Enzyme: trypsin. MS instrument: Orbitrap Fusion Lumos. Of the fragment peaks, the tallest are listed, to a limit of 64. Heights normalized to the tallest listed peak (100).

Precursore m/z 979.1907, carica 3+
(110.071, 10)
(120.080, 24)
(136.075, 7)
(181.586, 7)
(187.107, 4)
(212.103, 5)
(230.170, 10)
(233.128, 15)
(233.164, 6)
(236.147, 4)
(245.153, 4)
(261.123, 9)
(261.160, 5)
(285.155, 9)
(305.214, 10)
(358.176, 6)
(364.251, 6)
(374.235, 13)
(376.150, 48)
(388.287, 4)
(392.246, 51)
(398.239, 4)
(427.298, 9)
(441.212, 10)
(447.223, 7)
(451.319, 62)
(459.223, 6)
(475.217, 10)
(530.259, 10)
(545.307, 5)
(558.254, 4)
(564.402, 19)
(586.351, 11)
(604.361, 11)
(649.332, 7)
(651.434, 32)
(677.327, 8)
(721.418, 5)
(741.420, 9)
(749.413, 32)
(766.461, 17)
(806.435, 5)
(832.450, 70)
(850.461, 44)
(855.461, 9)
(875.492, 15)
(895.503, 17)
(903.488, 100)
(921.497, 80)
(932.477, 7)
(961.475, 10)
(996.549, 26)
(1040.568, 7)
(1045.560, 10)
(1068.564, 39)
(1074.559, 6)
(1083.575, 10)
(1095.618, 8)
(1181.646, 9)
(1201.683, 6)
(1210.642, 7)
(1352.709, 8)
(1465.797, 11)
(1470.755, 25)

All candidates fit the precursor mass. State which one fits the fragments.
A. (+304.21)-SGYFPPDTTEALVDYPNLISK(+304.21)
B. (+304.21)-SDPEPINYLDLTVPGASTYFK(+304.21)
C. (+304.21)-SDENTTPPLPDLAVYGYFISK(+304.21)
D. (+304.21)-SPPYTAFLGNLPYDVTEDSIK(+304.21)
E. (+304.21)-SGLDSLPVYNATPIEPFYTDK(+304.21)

Answer: D
Ion types: b and y; matched: 4 for A, 2 for B, 5 for C, 18 for D and 4 for E.

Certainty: confident
Peak annotations: 451.319 (y1); 564.402 (y2); 651.434 (y3); 766.461 (y4); 895.503 (y5); 996.549 (y6); 1095.618 (y7); 1210.642 (y8); 1470.755 (y10); 392.246 (b1); 586.351 (b3); 749.413 (b4); 850.461 (b5); 921.497 (b6); 1068.564 (b7); 1181.646 (b8); 1352.709 (b10); 1465.797 (b11); 832.450 (b5-H2O); 903.488 (b6-H2O); 364.251 (a1); 721.418 (a4); 1040.568 (a7); 233.128 (internal PY-CO); 233.164 (internal FL-CO); 261.123 (internal PY); 261.160 (internal FL); 285.155 (internal LGN); 358.176 (internal PPY); 376.150 (internal PYD); 398.239 (internal LGNL); 459.223 (internal PPYT); 475.217 (internal PYDV); 530.259 (internal PPYTA); 677.327 (internal PPYTAF); 120.080 (F immonium); 136.075 (Y immonium); 305.214 (cleaved tag)